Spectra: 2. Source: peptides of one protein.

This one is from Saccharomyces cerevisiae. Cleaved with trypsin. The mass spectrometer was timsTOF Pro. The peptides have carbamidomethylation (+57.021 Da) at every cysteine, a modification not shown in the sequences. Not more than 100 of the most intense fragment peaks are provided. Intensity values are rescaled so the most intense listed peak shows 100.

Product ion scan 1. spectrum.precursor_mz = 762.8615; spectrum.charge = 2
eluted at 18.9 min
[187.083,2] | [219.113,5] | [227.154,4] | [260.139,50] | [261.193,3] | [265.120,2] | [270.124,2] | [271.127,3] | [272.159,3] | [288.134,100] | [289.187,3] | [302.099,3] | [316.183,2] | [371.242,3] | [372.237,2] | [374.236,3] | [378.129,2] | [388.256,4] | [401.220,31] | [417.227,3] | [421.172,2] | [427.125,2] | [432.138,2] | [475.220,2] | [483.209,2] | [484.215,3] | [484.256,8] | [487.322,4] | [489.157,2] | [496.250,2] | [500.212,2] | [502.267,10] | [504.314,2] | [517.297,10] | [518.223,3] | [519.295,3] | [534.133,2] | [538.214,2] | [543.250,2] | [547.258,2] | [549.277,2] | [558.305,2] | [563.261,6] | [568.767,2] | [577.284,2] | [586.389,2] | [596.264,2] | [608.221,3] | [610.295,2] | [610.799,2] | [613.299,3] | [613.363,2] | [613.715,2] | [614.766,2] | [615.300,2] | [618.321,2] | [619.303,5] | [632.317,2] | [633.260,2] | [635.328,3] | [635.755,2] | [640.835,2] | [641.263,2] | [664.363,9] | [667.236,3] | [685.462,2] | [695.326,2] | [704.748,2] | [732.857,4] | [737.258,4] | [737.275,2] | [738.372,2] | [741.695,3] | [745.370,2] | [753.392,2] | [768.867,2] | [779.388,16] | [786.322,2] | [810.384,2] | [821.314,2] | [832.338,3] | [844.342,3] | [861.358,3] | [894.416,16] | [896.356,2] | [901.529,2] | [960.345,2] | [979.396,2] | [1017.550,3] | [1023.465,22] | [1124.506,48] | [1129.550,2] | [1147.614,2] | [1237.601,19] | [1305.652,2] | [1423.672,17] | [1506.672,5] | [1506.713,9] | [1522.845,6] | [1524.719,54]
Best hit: TWITEDDFEQIK
Confidence: almost certain, 99%
Fragment assignments: 388.26 -> y3; 517.30 -> y4; 664.36 -> y5; 779.39 -> y6; 894.42 -> y7; 1023.47 -> y8; 1124.51 -> y9; 1237.60 -> y10; 619.30 -> y10++; 1423.67 -> y11; 288.13 -> b2; 401.22 -> b3; 502.27 -> b4; 861.36 -> b7; 610.30 -> y10-H2O++; 610.80 -> y10-NH3++; 270.12 -> b2-H2O; 484.26 -> b4-H2O; 613.30 -> b5-H2O; 260.14 -> a2; 1524.72 -> p; 378.13 -> internal-DDF

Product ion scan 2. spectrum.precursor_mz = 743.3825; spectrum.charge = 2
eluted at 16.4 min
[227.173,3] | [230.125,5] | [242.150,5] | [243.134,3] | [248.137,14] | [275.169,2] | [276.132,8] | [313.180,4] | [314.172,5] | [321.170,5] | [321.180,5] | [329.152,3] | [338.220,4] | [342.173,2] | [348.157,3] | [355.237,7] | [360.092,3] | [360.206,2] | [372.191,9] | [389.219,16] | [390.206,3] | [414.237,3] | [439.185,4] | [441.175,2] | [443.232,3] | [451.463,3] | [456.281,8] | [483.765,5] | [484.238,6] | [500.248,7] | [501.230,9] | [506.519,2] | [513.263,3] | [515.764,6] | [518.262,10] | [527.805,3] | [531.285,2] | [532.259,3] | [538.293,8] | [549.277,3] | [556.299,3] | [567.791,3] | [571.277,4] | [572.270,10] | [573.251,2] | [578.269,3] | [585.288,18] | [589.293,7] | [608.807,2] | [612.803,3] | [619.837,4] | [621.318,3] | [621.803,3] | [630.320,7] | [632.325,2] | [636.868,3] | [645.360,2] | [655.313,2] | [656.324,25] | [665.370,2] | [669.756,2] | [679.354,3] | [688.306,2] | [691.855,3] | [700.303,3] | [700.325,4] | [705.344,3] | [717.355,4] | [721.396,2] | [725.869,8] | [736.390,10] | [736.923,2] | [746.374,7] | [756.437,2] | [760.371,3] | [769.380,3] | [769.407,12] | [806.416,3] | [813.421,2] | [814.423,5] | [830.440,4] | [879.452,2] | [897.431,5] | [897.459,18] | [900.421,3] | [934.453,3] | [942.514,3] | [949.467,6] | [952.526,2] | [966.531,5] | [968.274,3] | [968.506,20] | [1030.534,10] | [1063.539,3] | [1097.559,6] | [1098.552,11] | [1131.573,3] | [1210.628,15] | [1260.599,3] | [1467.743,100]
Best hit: QFIEAQLATYSSK
Confidence: almost certain, 99%
Fragment assignments: 321.18 -> y3; 484.24 -> y4; 585.29 -> y5; 656.32 -> y6; 769.41 -> y7; 897.46 -> y8; 968.51 -> y9; 1097.56 -> y10; 549.28 -> y10++; 1210.63 -> y11; 679.35 -> y12++; 276.13 -> b2; 389.22 -> b3; 518.26 -> b4; 589.29 -> b5; 717.36 -> b6; 830.44 -> b7; 879.45 -> y8-H2O; 372.19 -> b3-NH3; 500.25 -> b4-H2O; 501.23 -> b4-NH3; 572.27 -> b5-NH3; 700.33 -> b6-NH3; 813.42 -> b7-NH3; 248.14 -> a2; 314.17 -> internal-IEA; 414.24 -> internal-QLAT; 439.19 -> internal-TYSS

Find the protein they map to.
Glucan 1,3-beta-glucosidase 2 (EXG2, P52911).

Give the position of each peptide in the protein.
TWITEDDFEQIK (118-129), QFIEAQLATYSSK (434-446).

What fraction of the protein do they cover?
Coverage by residue: 25 of 562 (4%).